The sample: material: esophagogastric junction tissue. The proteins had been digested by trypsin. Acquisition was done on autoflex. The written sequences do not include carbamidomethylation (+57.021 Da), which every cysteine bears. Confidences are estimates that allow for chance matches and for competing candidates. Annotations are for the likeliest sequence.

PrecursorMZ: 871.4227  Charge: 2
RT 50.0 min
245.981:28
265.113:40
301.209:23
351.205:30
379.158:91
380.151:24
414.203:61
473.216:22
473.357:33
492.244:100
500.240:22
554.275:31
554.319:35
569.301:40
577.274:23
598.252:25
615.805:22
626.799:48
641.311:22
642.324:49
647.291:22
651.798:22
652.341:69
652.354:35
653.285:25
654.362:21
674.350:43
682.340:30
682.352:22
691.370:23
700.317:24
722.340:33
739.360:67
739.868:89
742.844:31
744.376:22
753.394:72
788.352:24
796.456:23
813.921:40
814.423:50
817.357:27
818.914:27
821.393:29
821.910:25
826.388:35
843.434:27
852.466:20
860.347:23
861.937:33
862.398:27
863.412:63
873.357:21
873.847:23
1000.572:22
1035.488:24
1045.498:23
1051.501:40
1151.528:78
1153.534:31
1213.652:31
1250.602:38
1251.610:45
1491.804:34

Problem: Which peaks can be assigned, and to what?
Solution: b(4) 492.244, b(3) 379.158, y(13) 2+ M+1 739.868, y(10) 1151.528, y(7) 753.394, y(6) 652.341, y(13) 2+ 739.360, y(11) M+1 1251.610, b(6)-H2O 674.350, b(2) 265.113, y(11) 1250.602, y(3) 351.205, y(12) 2+ 682.340

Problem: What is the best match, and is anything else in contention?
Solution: TYNIVTCHTPFGGFK (confident, 99%)